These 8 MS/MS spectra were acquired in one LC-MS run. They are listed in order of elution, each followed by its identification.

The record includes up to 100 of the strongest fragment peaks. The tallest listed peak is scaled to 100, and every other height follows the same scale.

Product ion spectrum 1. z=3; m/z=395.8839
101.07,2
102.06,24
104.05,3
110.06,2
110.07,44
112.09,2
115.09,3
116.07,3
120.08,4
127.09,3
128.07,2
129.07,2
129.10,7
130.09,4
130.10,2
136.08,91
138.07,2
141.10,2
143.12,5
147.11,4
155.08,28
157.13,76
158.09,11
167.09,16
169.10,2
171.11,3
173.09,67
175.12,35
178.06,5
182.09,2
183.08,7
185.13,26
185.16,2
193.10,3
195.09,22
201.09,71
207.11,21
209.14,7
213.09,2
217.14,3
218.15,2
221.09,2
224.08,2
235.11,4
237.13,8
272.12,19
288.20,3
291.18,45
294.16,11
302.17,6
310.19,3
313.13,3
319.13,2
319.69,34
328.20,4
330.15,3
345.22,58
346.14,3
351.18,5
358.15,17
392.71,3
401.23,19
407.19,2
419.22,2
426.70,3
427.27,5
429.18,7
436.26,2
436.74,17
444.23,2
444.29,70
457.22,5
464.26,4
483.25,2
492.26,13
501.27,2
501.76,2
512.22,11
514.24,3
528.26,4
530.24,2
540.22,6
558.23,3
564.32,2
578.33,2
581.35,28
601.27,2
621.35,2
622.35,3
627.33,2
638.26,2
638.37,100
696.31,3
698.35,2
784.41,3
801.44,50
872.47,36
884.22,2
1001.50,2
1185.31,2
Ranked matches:
1. LAEAYGHVGIR 99%
Calculated monoisotopic mass: 1184.6302 Da
Mass error: -0.3 ppm
Share of listed intensity explained: 86%
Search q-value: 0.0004
Measured neutral mass: 1184.630 Da
Peak assignments:
- y6, 638.37
- Imm-Y, 136.08
- a2, 157.13
- internal AE, 201.09
- y4, 444.29
- internal AE-CO, 173.09
- y3, 345.22
- y7, 801.44
- y5++, 291.18
- Imm-H, 110.07
- y8, 872.47
- y1, 175.12
- y6++, 319.69
- y5, 581.35
- b2, 185.13
- Imm-E, 102.06
- internal GH, 195.09
- internal AY-CO, 207.11
- y7++, 401.23
- internal AEA, 272.12
- y8++, 436.74
- internal YGH, 358.15
- internal GH-CO, 167.09
- y9-H2O++, 492.26
- y1-NH3, 158.09
- internal GHV, 294.16
- internal HV, 237.13
- internal AE-H2O, 183.08
- internal HV-CO, 209.14
- internal YGHV, 457.22
- y4-NH3, 427.27
- internal GI-CO, 143.12
- internal GHVG, 351.18
- y3-NH3, 328.20
- internal AY, 235.11
- internal GI, 171.11
- y2, 288.20
- y7-NH3++, 392.71
- internal YG-CO, 193.10
- y7-NH3, 784.41
- y6-NH3, 621.35
- y9++, 501.27
- Imm-R-NH3, 112.09
- y5-NH3, 564.32
- internal YG, 221.09

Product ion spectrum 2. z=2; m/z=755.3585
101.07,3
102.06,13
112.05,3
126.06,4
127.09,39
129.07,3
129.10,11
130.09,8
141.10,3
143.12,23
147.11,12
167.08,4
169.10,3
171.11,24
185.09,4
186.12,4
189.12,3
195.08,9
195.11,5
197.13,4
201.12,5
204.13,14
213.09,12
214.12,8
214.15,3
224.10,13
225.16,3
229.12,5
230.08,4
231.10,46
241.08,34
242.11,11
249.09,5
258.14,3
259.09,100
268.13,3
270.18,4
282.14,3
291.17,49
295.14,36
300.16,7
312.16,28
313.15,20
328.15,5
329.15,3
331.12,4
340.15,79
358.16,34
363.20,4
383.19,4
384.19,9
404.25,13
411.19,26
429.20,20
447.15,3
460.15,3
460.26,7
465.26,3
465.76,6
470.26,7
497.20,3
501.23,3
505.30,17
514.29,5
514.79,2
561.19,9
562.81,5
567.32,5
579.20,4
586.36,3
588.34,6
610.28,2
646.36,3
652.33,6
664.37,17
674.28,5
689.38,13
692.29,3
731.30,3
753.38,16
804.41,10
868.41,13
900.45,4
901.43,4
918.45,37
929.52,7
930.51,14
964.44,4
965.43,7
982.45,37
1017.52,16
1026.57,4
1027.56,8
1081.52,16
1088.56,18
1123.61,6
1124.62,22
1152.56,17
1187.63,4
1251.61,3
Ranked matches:
1. EEVAVNDTM[+15.9949]TISGK 99%
Calculated monoisotopic mass: 1508.7028 Da
Mass error: -0.3 ppm
Share of listed intensity explained: 66%
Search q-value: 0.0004
Measured neutral mass: 1508.702 Da
Peak assignments:
- b2, 259.09
- b3-H2O, 340.15
- y3, 291.17
- a2, 231.10
- y9, 982.45
- y9-CH4SO, 918.45
- b2-H2O, 241.08
- b3, 358.16
- b4-H2O, 411.19
- internal VA, 171.11
- internal VA-CO, 143.12
- b4, 429.20
- y11-CH4SO, 1088.56
- y11, 1152.56
- y5, 505.30
- y10, 1081.52
- y10-CH4SO, 1017.52
- y7, 753.38
- y2, 204.13
- a1, 102.06
- y8, 868.41
- y4, 404.25
- y7-CH4SO, 689.38
- y1, 147.11
- y1-H2O, 129.10
- y8-CH4SO, 804.41
- internal VN, 214.12
- y1-NH3, 130.09
- y9-NH3, 965.43
- internal EVA, 300.16
- y6-CH4SO, 588.34
- y6, 652.33
- internal TM[+15.9949], 249.09
- internal EV, 229.12
- internal IS, 201.12
- y2-H2O, 186.12
- y12-CH4SO, 1187.63
- internal VAV, 270.18
- y9-H2O, 964.44
- internal NDT, 331.12
- internal ND, 230.08
- internal VND, 329.15
- internal ISG, 258.14
- internal EVA-H2O, 282.14
- y12, 1251.61

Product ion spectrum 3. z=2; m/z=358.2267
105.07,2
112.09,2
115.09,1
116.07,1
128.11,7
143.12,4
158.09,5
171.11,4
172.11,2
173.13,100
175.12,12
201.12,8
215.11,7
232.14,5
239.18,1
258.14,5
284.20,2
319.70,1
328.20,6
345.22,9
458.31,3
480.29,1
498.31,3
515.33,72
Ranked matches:
1. SIGLIGR 99%
Calculated monoisotopic mass: 714.4388 Da
Mass error: +0.0 ppm
Share of listed intensity explained: 93%
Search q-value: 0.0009
Measured neutral mass: 714.439 Da
Peak assignments:
- a2, 173.13
- y5, 515.33
- y1, 175.12
- y3, 345.22
- b2, 201.12
- y2-NH3, 215.11
- y3-NH3, 328.20
- y1-NH3, 158.09
- y2, 232.14
- b3, 258.14
- internal IG, 171.11
- internal IG-CO, 143.12
- y4, 458.31
- y5-NH3, 498.31
- internal IGL, 284.20
- Imm-R-NH3, 112.09

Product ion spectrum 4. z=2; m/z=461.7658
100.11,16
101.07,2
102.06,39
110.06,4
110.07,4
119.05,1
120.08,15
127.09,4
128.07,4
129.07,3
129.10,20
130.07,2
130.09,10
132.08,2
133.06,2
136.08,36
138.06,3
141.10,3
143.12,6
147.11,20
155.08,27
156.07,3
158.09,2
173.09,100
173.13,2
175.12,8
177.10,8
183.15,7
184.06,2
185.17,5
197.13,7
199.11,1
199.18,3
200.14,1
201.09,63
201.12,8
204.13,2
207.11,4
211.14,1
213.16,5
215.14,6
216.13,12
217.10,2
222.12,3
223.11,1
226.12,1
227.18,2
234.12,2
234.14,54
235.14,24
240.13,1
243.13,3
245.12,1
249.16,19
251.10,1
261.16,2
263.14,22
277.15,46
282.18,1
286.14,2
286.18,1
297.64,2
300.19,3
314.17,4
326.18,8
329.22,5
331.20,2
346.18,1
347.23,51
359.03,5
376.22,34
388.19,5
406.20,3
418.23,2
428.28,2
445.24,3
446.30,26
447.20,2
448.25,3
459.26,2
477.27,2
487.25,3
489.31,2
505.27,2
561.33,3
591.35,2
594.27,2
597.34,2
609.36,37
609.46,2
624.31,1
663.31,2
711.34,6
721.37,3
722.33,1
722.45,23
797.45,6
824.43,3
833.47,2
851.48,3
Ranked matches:
1. AEIYVLSK 99%
Calculated monoisotopic mass: 921.5171 Da
Mass error: -0.1 ppm
Share of listed intensity explained: 75%
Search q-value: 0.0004
Measured neutral mass: 921.517 Da
Peak assignments:
- a2, 173.09
- b2, 201.09
- y2, 234.14
- y3, 347.23
- internal IY, 277.15
- Imm-E, 102.06
- y5, 609.36
- Imm-Y, 136.08
- internal IYV, 376.22
- y4, 446.30
- internal YV-CO, 235.14
- y6, 722.45
- internal YV, 263.14
- y1, 147.11
- y1-H2O, 129.10
- internal IY-CO, 249.16
- y2-H2O, 216.13
- y1-NH3, 130.09
- internal LS, 201.12
- y4-NH3++, 215.14
- internal VL-CO, 185.17
- internal VL, 213.16
- y3-H2O, 329.22
- internal EIY-H2O, 388.19
- b3, 314.17
- internal EIY, 406.20
- internal EI, 243.13
- y7, 851.48
- internal VLS, 300.19
- internal LS-CO, 173.13
- y7-H2O, 833.47
- y5-H2O, 591.35
- internal EIYV, 505.27
- y4-H2O, 428.28
- internal IYVL, 489.31
- a3, 286.18
- internal VLS-H2O, 282.18

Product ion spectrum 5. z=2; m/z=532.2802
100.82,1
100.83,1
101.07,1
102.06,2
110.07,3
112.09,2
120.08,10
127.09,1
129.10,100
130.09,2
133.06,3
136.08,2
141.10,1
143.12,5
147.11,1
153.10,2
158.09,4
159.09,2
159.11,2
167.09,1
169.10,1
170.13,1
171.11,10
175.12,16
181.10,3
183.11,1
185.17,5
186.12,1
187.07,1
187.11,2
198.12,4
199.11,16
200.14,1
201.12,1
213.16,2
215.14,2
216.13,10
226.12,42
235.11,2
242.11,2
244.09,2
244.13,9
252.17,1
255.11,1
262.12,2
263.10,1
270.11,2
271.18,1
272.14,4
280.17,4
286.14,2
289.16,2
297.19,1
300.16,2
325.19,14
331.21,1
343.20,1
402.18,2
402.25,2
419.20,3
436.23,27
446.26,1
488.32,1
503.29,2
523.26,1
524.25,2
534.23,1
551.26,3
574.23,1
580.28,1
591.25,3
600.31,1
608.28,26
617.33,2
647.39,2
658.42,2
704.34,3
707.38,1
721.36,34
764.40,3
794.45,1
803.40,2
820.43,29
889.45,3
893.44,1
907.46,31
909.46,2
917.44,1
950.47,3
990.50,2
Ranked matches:
1. LGEFNTAGVR 90%
Calculated monoisotopic mass: 1062.5458 Da
Mass error: +0.0 ppm
Share of listed intensity explained: 13%
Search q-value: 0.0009
Measured neutral mass: 1062.546 Da
Peak assignments:
- y1, 175.12
- Imm-F, 120.08
- b2, 171.11
- a2, 143.12
- y1-NH3, 158.09
- b9, 889.45
- y7, 764.40
- y9, 950.47
- y6, 617.33
- Imm-E, 102.06
- y4, 402.25
- Imm-R-NH3, 112.09
- b3, 300.16
- y5, 503.29
- b2-H2O, 153.10
- y8, 893.44
- y6-NH3, 600.31
- y3, 331.21

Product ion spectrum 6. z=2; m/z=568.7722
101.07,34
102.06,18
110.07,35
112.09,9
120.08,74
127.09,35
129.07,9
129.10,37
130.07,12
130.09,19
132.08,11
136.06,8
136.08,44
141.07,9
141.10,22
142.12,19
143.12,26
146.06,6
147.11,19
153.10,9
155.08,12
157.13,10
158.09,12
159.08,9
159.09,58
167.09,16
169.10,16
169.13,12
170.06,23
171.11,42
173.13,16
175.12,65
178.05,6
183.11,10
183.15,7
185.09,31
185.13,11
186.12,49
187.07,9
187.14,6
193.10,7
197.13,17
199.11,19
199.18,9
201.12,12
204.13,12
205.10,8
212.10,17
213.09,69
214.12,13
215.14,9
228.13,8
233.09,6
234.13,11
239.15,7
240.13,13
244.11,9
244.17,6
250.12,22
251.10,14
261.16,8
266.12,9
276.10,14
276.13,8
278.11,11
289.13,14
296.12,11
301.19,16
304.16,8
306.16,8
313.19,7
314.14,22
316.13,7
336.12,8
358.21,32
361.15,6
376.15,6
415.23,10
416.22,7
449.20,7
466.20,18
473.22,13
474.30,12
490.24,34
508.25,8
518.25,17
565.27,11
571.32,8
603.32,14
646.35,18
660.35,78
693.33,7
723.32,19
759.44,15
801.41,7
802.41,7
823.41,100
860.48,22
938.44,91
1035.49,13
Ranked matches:
1. TPDYGIWER 99%
Calculated monoisotopic mass: 1135.5298 Da
Mass error: +0.0 ppm
Share of listed intensity explained: 36%
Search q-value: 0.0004
Measured neutral mass: 1135.530 Da
Peak assignments:
- y6, 823.41
- y7, 938.44
- y5, 660.35
- y1, 175.12
- Imm-W, 159.09
- Imm-Y, 136.08
- a2, 171.11
- y3, 490.24
- b3, 314.14
- b2, 199.11
- Imm-E, 102.06
- y8++, 518.25
- y4, 603.32
- y3-NH3, 473.22
- y8, 1035.49
- y1-NH3, 158.09
- b3-H2O, 296.12
- Imm-R-NH3, 112.09
- y2, 304.16
- internal DYG, 336.12
- internal PDY, 376.15

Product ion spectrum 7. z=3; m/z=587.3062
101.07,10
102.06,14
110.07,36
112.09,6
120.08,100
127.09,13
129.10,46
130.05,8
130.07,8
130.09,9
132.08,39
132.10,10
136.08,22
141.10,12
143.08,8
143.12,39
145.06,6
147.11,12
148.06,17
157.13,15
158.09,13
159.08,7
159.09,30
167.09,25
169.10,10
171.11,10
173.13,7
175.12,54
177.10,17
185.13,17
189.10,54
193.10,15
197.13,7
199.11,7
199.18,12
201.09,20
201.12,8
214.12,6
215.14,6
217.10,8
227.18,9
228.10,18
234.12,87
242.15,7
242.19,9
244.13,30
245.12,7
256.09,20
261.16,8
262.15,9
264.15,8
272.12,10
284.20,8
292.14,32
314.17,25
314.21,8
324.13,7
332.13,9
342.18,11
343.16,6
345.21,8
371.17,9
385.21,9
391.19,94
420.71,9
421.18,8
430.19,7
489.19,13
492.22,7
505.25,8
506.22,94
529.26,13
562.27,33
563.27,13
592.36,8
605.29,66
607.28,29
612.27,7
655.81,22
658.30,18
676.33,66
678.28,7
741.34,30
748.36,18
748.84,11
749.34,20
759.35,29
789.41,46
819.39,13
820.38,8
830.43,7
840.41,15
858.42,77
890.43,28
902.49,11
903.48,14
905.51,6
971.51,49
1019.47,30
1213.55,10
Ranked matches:
1. KGDEVETVILAVDSER 99%
Calculated monoisotopic mass: 1758.9000 Da
Mass error: -1.8 ppm
Share of listed intensity explained: 37%
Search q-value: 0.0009
Measured neutral mass: 1758.897 Da
Peak assignments:
- y3, 391.19
- y4, 506.22
- b8, 858.42
- y6, 676.33
- y5, 605.29
- y1, 175.12
- b9, 971.51
- y7, 789.41
- b7-H2O, 741.34
- b7, 759.35
- b6, 658.30
- b8-H2O, 840.41
- Imm-E, 102.06
- b5, 529.26
- y1-NH3, 158.09
- y4-NH3, 489.19
- y8, 902.49
- b2-NH3, 169.10
- b8-H2O++, 420.71
- b7-H2O++, 371.17
- internal TVI, 314.21
- internal LAV, 284.20
- a8, 830.43
- b4, 430.19
- Imm-R-NH3, 112.09

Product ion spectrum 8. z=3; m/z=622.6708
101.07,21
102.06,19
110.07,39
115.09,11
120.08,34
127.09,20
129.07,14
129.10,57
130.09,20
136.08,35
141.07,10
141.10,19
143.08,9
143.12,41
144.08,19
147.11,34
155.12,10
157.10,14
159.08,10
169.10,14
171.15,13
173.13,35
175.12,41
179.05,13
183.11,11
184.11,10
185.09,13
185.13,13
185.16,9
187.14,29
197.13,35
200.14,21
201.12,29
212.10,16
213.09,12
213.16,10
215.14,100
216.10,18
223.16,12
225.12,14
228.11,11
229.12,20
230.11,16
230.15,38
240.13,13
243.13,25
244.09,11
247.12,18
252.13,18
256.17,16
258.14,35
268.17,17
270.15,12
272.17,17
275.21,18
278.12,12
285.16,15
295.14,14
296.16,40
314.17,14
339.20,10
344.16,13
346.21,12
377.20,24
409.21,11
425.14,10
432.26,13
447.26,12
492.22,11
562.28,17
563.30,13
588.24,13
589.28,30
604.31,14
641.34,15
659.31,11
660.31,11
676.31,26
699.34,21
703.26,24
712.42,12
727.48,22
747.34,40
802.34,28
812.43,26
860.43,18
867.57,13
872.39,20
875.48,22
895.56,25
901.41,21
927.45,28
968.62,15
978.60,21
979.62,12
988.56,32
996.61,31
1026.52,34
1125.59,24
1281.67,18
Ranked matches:
1. ELAASIGVVVDIHDGDKK 99%
Calculated monoisotopic mass: 1864.9894 Da
Mass error: +0.6 ppm
Share of listed intensity explained: 34%
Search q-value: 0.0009
Measured neutral mass: 1864.991 Da
Peak assignments:
- a2, 215.14
- y1-H2O, 129.10
- b3-H2O, 296.16
- Imm-H, 110.07
- internal SIG, 258.14
- y1, 147.11
- y9, 1026.52
- y8, 927.45
- y7, 812.43
- b2, 243.13
- y10, 1125.59
- y6, 699.34
- y1-NH3, 130.09
- a1, 102.06
- y2, 275.21
- y12, 1281.67
- y5, 562.28
- internal AAS-H2O, 212.10
- internal LAA, 256.17
- internal AAS, 230.11
- y12++, 641.34
- b2-H2O, 225.12
- b3, 314.17
- y10++, 563.30
- internal SIG-H2O, 240.13
- y4, 447.26
- internal HDGD, 425.14

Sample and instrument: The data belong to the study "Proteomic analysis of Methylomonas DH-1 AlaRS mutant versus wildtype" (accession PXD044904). The sample derives from Methylomonas sp. The study asks why a single-point mutation (L219M) in alanyl-tRNA synthetase raises lactate tolerance in the methanotroph Methylomonas sp. DH-1. Whole-cell proteomes of strains carrying wild-type AlaRS or AlaRS L219M were compared under normal growth and lactate stress. The digesting enzyme was trypsin. The measurements used Q Exactive Plus as the mass spectrometer and HCD for fragmentation.